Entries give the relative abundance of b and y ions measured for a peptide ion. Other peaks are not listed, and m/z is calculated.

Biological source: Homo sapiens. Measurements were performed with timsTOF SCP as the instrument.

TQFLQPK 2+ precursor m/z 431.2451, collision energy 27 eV
(230.114 81.0) [b2] (244.166 100.0) [y2] (372.224 57.0) [y3] (377.182 52.8) [b3] (485.308 57.8) [y4] (490.266 81.0) [b4] (632.377 63.4) [y5] (760.435 16.9) [y6]

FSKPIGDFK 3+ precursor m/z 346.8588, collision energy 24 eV
(290.160 100.0) [y5^2] (294.181 75.6) [y2] (409.208 86.6) [y3] (466.230 74.8) [y4] (579.314 44.9) [y5] (676.366 77.1) [y6]

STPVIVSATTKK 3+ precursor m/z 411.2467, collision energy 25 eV
(275.208 73.2) [y2] (376.255 73.2) [y3] (477.303 81.2) [y4] (522.327 100.0) [y10^2] (548.340 52.7) [y5] (635.372 72.3) [y6] (684.393 86.6) [b7] (734.441 61.6) [y7]
(847.525 46.4) [y8] (946.593 33.0) [y9]

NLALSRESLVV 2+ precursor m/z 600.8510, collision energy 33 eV
(228.134 100.0) [b2] (299.171 51.8) [b3] (655.389 37.1) [b6] (784.431 67.8) [b7] (789.446 29.4) [y7] (871.463 28.0) [b8] (902.531 60.8) [y8] (973.568 30.1) [y9]
(984.547 44.8) [b9] (1083.616 6.3) [b10]

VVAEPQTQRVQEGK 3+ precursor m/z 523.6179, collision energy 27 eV
(270.181 21.8) [b3] (399.224 15.8) [b4] (461.235 13.9) [y4] (473.259 19.5) [y8^2] (496.277 20.1) [b5] (537.289 17.7) [y9^2] (560.304 16.4) [y5] (585.815 100.0) [y10^2]
(650.336 32.0) [y11^2] (685.855 56.2) [y12^2] (735.389 31.0) [y13^2] (844.464 14.1) [y7] (945.511 6.6) [y8] (1170.623 8.8) [y10]

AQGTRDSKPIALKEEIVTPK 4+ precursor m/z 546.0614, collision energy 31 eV
(244.166 100.0) [y2] (345.213 58.5) [y3] (557.366 49.0) [y5] (620.879 83.7) [y11^2] (629.300 59.9) [b6] (669.406 62.6) [y12^2] (815.451 68.7) [y7] (844.427 34.0) [b8]
(943.546 36.7) [y8]

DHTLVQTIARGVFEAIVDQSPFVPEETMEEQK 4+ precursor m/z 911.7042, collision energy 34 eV
(275.171 65.5) [y2] (467.225 95.0) [b4] (560.745 79.8) [y9^2] (610.279 68.9) [y10^2] (664.297 63.9) [y5] (719.894 80.7) [b13^2] (732.340 73.9) [y12^2] (819.934 67.2) [b15^2]
(876.476 72.3) [b16^2] (1023.430 66.4) [y8] (1047.553 97.5) [b19^2] (1091.069 93.3) [b20^2] (1120.483 59.7) [y9] (1262.663 100.0) [b23^2]

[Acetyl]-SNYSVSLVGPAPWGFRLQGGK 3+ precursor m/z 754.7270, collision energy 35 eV
(494.188 100.0) [b4] (657.359 83.6) [y12^2] (680.289 32.1) [b6] (685.870 56.0) [y13^2] (735.404 93.3) [y14^2] (791.946 63.4) [y15^2] (835.462 56.7) [y16^2] (1145.621 51.5) [y10]
(1216.659 35.1) [y11]

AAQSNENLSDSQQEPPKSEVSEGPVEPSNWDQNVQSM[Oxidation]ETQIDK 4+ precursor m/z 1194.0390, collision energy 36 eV
(262.140 50.3) [y2] (375.224 61.6) [y3] (472.215 67.3) [b5] (503.282 80.5) [y4] (548.253 53.5) [y9^2] (604.330 50.3) [y5] (718.838 100.0) [y12^2] (733.373 22.6) [y6]
(828.385 62.9) [b8] (869.391 66.0) [y14^2] (880.408 64.2) [y7] (915.417 27.7) [b9] (967.440 40.3) [y8] (1018.455 60.4) [y17^2] (1070.493 37.7) [b20^2] (1095.499 12.6) [y9]
(1114.009 74.9) [b21^2] (1178.530 33.3) [b22^2] (1194.567 76.7) [y10] (1207.041 37.1) [b23^2] (1305.102 38.4) [b25^2] (1317.585 82.4) [y23^2] (1369.623 49.0) [b26^2] (1502.635 13.8) [b14]

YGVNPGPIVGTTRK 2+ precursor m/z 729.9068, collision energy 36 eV
(320.160 27.4) [b3] (404.262 29.4) [y3] (434.203 100.0) [b4] (505.309 21.7) [y4] (531.256 34.4) [b5] (562.331 47.8) [y5] (588.278 14.4) [b6] (661.399 50.8) [y6]
(685.330 16.1) [b7] (774.483 28.4) [y7] (798.414 34.1) [b8] (871.536 19.4) [y8] (928.557 47.2) [y9] (1025.610 37.5) [y10] (1139.653 17.1) [y11]

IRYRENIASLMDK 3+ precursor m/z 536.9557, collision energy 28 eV
(262.140 38.8) [y2] (270.192 28.7) [b2] (473.267 58.2) [b7^2] (508.785 32.5) [b8^2] (552.301 43.3) [b9^2] (593.296 53.4) [y5] (608.844 95.2) [b10^2] (664.333 28.4) [y6]
(670.337 33.6) [y11^2] (674.364 32.5) [b11^2] (731.877 100.0) [b12^2] (748.388 23.5) [y12^2] (777.417 4.1) [y7]

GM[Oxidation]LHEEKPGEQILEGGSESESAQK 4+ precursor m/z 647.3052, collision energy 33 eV
(275.171 47.9) [y2] (346.208 52.1) [y3] (357.150 76.1) [b6^2] (433.199 78.9) [y8^2] (433.241 71.8) [y4] (455.207 14.1) [b4] (562.283 55.6) [y5] (584.250 60.5) [b5]
(626.785 65.5) [b11^2] (649.315 68.3) [y6] (683.327 54.2) [b12^2] (713.292 44.4) [b6] (739.869 100.0) [b13^2] (778.358 40.1) [y7] (804.390 37.3) [b14^2] (832.901 40.8) [b15^2]
(865.390 32.4) [y8] (904.928 79.6) [b17^2] (969.449 34.5) [b18^2] (979.433 67.6) [y10] (1156.521 16.2) [b22^2]